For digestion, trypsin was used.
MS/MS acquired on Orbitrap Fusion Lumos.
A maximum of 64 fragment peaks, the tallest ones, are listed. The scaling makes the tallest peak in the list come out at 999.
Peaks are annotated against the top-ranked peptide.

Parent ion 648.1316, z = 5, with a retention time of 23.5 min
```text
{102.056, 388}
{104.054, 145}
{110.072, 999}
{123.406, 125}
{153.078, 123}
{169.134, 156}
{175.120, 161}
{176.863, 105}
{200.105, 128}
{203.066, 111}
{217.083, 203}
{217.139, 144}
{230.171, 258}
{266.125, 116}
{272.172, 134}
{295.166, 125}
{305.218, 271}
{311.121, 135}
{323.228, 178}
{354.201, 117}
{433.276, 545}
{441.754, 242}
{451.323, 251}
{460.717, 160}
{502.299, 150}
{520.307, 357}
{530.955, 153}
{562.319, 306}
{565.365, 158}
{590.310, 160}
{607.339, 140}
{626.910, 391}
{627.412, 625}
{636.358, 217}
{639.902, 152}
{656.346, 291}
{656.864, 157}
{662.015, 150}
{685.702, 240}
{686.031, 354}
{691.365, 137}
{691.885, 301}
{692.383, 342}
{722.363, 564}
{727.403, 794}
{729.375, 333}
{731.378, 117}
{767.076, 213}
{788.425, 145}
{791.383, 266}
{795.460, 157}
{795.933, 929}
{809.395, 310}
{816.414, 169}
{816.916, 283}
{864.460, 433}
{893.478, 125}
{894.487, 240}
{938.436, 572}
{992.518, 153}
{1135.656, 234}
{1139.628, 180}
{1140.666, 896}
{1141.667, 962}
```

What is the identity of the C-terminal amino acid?
That is arginine (R).

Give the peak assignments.
102.056: imm. E
104.054: imm. M
110.072: imm. H
175.120: y(1)
200.105: internal AQ
203.066: internal SD
217.083: internal SE
266.125: internal QH
272.172: y(2)
305.218: tag ion
354.201: y(7)-NH3(2+)
433.276: b(1)
441.754: y(9)(2+)
502.299: b(2)-H2O
520.307: b(2)
530.955: y(17)(3+)
562.319: y(12)(2+)
590.310: b(3)-NH3
607.339: b(3)
636.358: y(6)-NH3
662.015: y(20)(3+)
685.702: y(21)(3+)
686.031: y(21)(3+) isotope
691.885: y(15)(2+)
692.383: y(15)(2+) isotope
722.363: b(4)
727.403: y(16)(2+)
729.375: y(22)(3+)
767.076: y(23)(3+)
791.383: b(5)-H2O
795.460: y(8)
795.933: y(17)(2+)
809.395: b(5)
864.460: y(18)(2+)
938.436: b(6)
992.518: y(20)(2+)

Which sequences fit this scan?
[TMTpro]-QSSDSELMAQQHHAASTGLASAAGPARPR
ID confidence: near certain

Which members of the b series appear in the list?
b1, b2, b3, b4, b5 and b6.

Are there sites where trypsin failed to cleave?
Zero missed sites.